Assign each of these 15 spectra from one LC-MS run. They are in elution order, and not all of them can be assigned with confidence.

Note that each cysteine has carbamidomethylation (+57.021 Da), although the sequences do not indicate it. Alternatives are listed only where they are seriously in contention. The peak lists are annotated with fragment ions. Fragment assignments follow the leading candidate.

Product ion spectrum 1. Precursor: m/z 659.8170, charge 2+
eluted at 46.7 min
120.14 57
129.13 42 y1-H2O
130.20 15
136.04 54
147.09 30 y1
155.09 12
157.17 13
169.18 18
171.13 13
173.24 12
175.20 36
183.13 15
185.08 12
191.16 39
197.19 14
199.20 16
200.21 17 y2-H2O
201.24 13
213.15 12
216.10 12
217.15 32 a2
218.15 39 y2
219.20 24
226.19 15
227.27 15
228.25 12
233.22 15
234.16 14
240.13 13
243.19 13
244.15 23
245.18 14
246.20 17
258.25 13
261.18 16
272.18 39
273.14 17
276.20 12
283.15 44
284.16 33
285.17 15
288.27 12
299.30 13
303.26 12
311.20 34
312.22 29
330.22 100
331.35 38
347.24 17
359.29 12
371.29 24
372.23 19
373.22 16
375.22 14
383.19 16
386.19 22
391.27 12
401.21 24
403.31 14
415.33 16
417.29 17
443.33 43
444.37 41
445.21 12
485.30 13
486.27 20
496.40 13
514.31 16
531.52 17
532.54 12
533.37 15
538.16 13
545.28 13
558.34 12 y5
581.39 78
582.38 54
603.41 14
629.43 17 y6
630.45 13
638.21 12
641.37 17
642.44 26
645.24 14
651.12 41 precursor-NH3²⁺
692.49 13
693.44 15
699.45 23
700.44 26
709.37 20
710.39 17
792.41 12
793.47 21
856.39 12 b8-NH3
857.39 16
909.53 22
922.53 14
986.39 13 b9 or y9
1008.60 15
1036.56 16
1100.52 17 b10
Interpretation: EDSQDNAILNAK via the M+1 peak - 85%; or another sequence or form - 15%
Residues the ladder does not order: E1-N6, I8-N10

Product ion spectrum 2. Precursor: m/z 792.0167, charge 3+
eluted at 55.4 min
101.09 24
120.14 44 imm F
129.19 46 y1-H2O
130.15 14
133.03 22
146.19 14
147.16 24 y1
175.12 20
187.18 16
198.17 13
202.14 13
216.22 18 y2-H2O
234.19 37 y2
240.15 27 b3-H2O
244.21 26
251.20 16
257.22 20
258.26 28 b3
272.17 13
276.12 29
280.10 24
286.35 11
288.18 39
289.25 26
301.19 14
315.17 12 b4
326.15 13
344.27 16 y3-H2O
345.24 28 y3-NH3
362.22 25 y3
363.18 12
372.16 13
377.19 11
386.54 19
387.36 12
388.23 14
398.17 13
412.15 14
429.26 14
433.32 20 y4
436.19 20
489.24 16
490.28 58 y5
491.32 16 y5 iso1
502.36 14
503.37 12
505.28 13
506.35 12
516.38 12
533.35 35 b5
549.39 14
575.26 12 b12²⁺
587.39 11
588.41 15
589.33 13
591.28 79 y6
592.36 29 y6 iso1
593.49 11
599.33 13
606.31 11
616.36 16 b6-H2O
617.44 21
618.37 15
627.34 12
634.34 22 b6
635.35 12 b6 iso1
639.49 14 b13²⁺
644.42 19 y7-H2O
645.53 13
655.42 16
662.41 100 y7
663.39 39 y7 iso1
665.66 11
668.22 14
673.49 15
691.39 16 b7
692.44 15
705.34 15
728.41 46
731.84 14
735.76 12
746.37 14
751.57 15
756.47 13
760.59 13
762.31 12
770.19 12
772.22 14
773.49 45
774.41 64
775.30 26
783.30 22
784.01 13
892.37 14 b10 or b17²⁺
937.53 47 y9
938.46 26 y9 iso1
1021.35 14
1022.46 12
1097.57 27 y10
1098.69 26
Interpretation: SGIGW[Dioxidation]TGSGGEQQCFQATGAQSK - 90%
Precursor error: -0.4 ppm
Residues the ladder does not order: S1-I3, S8-Q12, F15-Q16

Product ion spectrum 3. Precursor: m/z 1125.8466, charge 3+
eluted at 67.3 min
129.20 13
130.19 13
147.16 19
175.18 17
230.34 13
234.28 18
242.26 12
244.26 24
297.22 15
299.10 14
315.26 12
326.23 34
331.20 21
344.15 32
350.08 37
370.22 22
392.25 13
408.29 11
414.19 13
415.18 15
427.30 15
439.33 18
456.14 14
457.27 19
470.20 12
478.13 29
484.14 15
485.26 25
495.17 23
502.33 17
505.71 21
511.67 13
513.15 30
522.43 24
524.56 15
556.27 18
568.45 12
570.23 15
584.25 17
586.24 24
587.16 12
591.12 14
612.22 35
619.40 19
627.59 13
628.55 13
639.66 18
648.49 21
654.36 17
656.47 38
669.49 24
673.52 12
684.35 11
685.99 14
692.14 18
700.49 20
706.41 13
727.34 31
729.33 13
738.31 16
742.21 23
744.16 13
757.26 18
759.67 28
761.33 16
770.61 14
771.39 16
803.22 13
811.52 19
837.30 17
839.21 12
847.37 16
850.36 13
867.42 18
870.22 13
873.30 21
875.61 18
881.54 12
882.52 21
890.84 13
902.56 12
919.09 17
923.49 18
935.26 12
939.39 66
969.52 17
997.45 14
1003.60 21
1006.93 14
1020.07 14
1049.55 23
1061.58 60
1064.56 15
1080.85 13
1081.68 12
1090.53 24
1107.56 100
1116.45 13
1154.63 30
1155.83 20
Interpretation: unassigned

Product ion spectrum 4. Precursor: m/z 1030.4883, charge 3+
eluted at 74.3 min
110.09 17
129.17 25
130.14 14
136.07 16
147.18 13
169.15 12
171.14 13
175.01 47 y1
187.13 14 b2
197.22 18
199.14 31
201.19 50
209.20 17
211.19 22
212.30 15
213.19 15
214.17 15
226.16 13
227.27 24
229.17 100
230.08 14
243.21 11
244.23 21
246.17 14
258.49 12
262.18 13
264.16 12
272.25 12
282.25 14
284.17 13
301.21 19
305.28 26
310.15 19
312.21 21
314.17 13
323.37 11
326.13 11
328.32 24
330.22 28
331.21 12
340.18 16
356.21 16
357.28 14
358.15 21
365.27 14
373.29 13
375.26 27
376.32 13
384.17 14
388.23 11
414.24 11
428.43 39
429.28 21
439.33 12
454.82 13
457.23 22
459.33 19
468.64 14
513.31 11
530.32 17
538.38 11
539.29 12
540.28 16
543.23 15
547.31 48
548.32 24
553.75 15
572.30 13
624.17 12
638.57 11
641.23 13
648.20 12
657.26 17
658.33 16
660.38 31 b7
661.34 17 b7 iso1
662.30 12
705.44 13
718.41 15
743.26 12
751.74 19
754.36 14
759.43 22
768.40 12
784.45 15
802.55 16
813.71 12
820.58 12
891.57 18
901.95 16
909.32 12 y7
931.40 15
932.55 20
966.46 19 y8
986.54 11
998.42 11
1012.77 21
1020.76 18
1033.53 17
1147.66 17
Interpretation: VSAISAMKQAGVPCVPGSDGPLGDDM[Oxidation]DKNR via the M+1 peak - 25%; or another sequence or form - 75%

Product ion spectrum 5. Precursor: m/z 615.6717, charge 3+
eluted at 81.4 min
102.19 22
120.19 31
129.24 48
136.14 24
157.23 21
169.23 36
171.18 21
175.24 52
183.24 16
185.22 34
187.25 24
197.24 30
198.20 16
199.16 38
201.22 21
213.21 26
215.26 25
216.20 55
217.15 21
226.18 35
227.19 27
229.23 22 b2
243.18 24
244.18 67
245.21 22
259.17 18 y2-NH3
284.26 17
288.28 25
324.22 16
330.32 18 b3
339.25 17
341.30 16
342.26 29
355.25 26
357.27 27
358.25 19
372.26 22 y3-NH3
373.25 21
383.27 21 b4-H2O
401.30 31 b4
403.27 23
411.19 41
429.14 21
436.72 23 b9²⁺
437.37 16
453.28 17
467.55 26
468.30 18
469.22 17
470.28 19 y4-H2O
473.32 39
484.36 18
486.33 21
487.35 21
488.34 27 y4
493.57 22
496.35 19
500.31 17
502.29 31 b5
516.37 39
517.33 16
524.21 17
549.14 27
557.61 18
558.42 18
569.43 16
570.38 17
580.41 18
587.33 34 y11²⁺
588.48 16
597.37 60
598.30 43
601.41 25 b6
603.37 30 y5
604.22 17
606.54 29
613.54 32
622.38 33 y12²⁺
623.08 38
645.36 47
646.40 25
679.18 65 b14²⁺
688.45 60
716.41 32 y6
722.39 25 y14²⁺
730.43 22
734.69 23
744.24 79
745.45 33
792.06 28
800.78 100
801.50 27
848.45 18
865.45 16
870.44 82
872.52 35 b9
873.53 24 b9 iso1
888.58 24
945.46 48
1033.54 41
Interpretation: LDTATVASLGQALDVLEK via the M+1 peak - 99%
Residues the ladder does not order: L1-D2, S8-L9, G10-A12, V15-K18

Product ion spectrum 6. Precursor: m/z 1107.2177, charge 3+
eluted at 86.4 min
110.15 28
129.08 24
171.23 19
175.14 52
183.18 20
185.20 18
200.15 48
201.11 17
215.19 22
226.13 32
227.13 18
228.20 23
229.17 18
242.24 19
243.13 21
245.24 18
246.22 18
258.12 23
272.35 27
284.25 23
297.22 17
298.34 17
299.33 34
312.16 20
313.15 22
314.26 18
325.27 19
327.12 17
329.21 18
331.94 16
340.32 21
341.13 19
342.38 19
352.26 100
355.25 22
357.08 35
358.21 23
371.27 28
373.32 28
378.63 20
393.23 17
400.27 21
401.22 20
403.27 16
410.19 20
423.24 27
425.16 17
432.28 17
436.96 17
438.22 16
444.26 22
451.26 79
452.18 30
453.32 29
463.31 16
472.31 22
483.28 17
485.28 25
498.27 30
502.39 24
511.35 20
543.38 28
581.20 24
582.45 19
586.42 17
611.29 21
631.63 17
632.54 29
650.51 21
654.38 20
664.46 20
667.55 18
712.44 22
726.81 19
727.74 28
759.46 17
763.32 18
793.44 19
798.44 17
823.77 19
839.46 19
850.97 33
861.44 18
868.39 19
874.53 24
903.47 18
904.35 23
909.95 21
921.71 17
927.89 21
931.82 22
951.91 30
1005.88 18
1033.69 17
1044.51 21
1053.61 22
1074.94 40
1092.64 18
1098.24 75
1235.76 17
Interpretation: unidentified

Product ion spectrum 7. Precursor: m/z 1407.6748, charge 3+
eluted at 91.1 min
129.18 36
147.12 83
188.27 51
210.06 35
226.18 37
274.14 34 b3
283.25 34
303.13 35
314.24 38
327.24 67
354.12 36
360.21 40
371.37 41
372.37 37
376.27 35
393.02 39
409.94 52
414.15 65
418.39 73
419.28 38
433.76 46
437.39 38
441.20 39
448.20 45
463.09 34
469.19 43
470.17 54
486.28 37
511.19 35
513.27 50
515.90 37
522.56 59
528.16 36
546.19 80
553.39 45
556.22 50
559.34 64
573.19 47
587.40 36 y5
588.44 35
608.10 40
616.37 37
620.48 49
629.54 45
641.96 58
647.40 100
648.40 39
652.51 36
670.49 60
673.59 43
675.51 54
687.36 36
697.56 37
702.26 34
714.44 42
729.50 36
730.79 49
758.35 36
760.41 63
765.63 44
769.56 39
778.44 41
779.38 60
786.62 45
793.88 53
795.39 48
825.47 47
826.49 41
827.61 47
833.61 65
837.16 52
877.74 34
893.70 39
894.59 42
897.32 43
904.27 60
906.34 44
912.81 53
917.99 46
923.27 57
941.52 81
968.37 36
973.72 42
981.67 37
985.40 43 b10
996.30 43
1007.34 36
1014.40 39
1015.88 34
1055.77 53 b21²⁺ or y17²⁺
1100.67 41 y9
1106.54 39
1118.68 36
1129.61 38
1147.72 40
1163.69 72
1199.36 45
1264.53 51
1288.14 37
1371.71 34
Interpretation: GDTGGKPQDEIAAMDAVLPGWCEFLTACQRGHYVLISR via the M+2 peak - 25%; or GDTGGKPQDEIAAMDAVLPGWCEFLTACQ[Deamidated]RGHYVLISR via the M+1 peak - 5%; or another sequence or form - 70%

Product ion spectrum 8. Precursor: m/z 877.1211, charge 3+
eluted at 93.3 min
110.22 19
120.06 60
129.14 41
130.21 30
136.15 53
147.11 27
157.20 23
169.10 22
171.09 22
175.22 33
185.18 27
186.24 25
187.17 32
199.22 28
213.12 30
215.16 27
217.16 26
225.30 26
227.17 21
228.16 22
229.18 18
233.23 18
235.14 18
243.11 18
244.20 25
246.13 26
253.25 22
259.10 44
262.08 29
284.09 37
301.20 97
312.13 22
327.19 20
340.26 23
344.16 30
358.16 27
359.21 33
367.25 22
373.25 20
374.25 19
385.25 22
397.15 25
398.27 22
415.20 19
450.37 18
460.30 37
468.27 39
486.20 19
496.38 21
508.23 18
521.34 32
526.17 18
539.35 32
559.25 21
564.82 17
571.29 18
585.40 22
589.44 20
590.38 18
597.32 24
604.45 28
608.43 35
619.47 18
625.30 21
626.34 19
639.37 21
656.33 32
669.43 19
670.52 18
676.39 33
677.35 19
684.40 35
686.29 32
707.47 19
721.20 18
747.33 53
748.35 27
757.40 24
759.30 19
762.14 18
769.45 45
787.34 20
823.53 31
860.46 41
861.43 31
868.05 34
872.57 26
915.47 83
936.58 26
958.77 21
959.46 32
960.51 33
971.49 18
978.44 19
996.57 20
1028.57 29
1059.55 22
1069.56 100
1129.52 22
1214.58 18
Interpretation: none found

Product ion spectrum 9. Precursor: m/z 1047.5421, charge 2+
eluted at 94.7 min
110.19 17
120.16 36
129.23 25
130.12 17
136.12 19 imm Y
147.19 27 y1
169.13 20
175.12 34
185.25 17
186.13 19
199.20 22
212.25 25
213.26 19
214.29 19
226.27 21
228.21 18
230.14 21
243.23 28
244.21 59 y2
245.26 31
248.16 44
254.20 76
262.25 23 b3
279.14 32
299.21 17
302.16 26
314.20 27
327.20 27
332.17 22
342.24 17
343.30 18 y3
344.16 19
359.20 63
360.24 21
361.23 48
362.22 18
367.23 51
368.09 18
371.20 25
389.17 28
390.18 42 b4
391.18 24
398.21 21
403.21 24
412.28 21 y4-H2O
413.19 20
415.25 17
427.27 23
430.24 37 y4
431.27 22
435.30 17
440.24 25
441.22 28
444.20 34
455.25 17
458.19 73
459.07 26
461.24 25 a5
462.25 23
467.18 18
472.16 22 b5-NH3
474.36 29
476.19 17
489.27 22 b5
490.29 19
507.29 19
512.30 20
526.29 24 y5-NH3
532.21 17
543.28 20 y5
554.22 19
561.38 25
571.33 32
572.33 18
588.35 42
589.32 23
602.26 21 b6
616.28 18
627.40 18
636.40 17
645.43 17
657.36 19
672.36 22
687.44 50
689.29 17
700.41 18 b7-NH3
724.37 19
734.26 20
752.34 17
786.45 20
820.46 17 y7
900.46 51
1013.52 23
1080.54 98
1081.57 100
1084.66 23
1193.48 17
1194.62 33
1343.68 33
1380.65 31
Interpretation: FGGQVLDTVDIENYISVPK - 90%
Precursor error: +0.7 ppm
Residues the ladder does not order: F1-G3, D7-E12, N13-Y14

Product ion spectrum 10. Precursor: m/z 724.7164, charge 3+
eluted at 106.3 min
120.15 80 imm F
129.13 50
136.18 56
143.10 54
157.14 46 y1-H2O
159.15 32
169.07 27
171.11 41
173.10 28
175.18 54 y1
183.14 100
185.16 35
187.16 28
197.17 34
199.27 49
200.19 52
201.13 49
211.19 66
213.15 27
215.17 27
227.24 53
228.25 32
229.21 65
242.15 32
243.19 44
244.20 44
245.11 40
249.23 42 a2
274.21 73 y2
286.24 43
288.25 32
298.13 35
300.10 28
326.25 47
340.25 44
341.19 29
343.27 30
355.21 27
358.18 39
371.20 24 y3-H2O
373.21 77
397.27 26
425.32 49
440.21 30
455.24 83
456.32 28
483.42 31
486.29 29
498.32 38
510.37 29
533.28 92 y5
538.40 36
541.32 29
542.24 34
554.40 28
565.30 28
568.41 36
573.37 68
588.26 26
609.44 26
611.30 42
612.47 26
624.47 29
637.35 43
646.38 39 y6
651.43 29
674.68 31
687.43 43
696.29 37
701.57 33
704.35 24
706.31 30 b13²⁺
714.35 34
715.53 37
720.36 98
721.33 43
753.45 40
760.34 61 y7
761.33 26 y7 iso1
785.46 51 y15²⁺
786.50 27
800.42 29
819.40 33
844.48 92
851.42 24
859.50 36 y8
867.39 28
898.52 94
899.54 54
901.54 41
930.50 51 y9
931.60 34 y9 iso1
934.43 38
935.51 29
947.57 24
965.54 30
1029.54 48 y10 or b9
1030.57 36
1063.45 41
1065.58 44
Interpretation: EFPIDLGQEIVAVNLGSDVR via the M+1 peak - 90%
Residues the ladder does not order: E1-D5, L6-V11, G16-D18

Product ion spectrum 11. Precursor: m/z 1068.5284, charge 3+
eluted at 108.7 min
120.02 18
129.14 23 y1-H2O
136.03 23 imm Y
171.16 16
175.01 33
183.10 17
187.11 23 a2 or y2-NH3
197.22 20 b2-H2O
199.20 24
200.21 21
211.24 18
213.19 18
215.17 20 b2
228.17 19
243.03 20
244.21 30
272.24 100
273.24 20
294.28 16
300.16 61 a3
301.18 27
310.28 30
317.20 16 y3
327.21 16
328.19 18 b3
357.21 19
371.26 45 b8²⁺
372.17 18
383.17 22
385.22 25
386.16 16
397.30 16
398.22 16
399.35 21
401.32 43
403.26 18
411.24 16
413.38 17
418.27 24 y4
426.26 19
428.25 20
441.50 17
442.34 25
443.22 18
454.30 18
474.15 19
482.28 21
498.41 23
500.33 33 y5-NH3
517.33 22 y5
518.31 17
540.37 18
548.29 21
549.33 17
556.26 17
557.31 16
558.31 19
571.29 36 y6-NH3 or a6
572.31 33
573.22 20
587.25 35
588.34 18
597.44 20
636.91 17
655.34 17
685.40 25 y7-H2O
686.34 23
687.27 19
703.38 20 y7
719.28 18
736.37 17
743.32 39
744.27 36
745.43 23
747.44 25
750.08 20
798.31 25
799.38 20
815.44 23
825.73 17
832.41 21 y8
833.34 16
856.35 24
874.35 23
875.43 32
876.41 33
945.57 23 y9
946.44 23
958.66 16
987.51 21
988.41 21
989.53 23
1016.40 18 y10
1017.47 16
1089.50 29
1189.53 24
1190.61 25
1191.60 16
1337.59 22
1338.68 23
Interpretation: ITLVGDAAHPVAQYMAQGACMALEDAVTLGK via the M+2 peak - 75%; or ITLVGDAAHPVAQ[Deamidated]YMAQGACMALEDAVTLGK via the M+1 peak - 5%; or ITLVGDAAHPVAQYMAQ[Deamidated]GACMALEDAVTLGK via the M+1 peak - 5%

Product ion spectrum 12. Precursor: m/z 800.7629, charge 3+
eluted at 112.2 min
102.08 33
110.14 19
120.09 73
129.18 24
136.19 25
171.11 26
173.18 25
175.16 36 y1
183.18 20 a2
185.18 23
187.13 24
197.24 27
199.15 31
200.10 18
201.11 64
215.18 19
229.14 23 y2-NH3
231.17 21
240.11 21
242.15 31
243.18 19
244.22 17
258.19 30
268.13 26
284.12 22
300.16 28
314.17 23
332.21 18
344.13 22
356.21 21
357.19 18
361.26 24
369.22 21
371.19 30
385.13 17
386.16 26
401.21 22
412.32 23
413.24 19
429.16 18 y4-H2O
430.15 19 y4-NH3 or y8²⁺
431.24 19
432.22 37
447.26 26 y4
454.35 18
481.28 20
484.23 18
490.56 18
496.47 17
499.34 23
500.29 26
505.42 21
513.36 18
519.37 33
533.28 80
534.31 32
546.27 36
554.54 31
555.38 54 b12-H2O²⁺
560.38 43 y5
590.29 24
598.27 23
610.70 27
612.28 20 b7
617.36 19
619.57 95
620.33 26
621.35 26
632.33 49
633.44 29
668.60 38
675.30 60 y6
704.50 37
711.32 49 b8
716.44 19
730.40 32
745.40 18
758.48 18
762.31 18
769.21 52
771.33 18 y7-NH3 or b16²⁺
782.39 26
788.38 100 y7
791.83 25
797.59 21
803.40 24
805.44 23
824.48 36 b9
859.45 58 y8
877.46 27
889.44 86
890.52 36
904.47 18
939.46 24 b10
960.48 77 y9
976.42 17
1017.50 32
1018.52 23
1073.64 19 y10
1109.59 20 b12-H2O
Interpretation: LPSGGSIVIDSTEALTAIDINSAR - 90%
Precursor error: +5.2 ppm
Residues the ladder does not order: L1-I7, S11-A14, N21-A23

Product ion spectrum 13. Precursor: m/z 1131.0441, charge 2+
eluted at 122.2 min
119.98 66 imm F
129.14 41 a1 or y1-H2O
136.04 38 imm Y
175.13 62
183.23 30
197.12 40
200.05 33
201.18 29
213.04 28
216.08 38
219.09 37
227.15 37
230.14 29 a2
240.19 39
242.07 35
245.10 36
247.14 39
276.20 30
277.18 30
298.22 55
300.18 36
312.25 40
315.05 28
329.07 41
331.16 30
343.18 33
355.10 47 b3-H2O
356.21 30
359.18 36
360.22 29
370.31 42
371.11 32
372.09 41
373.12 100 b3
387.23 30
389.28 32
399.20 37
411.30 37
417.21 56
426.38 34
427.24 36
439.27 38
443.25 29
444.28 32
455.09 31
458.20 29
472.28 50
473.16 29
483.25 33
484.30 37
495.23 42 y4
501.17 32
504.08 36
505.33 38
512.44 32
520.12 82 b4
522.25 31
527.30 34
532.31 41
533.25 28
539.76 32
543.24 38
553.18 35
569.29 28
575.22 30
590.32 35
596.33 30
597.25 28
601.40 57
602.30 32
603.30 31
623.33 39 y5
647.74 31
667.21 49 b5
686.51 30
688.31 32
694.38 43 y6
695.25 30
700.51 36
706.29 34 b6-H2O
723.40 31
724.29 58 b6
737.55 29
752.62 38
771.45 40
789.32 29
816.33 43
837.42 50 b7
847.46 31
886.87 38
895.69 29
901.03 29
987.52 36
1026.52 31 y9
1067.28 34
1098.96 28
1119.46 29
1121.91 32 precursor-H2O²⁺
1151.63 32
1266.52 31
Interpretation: [Acetyl]-NTDFFGLVEGLNFAAQYQGK - 40%; or another sequence or form - 60%

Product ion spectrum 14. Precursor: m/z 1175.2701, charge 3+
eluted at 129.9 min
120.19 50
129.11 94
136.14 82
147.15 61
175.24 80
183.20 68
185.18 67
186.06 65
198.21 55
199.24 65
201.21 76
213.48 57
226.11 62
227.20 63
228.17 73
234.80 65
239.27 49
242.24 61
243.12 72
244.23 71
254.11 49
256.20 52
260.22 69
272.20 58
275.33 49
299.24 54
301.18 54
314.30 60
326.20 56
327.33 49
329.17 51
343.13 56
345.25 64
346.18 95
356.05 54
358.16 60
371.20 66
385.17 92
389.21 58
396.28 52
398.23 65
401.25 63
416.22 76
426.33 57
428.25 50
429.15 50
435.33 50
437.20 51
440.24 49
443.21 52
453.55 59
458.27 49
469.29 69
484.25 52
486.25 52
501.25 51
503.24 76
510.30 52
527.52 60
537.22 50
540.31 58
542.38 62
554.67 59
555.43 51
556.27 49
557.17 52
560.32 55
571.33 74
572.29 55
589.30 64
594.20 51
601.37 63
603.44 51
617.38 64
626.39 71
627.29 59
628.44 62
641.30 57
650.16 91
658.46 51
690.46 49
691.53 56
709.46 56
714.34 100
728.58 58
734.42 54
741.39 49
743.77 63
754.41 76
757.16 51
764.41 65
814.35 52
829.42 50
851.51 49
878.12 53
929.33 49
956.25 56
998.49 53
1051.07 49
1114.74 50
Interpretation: unidentified

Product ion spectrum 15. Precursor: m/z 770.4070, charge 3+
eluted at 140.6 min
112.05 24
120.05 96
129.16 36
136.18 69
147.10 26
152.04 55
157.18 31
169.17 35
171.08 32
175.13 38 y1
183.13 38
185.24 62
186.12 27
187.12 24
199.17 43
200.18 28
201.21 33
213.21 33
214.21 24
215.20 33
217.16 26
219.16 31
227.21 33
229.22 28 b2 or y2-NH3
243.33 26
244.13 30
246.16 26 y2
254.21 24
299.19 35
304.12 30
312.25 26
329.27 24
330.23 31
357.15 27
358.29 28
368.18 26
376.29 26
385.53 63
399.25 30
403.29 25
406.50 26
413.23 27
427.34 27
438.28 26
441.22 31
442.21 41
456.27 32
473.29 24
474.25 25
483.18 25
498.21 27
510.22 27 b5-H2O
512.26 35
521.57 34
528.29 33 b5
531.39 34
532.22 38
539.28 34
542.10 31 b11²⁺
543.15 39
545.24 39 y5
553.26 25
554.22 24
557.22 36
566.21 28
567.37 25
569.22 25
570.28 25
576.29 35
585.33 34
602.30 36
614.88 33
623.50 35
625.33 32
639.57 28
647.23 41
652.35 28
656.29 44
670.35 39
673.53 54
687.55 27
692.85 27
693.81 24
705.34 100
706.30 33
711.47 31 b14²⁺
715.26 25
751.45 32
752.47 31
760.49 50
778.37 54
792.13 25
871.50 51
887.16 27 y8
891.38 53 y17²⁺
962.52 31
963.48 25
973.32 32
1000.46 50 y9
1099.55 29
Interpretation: MPDSPLKGAANILIMPNVEAAR via the M+1 peak - 50%; or MPDSPLKGAAN[Deamidated]ILIMPNVEAAR - 45%

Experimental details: Cleavage enzyme: trypsin. Data were collected on Orbitrap Fusion Lumos. The fragment scans are low resolution (about ±0.5 m/z).